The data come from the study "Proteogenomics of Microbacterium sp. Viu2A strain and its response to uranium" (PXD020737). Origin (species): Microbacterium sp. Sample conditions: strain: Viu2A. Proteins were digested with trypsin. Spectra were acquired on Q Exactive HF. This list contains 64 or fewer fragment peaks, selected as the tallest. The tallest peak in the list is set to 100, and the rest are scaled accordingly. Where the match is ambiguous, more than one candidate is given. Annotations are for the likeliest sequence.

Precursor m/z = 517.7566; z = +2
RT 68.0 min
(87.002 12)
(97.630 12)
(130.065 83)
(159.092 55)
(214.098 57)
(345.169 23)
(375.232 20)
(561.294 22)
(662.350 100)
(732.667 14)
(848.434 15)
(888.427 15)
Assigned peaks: 159.092 = imm W, 345.169 = a2, 375.232 = y3, 561.294 = y5, 662.350 = y6, 848.434 = y7
Top hit: WWTGEISR, probability 99%
Error: +0.5 ppm
Explained intensity: 55%
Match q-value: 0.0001
From protein: Aspartyl/glutamyl-tRNA(Asn/Gln) amidotransferase subunit B (gatB, A0AAJ5VEL0)
Position in protein: 374-381
Precursor neutral mass: 1033.499 Da
Order not shown by the fragments: G4-E5, I6-R8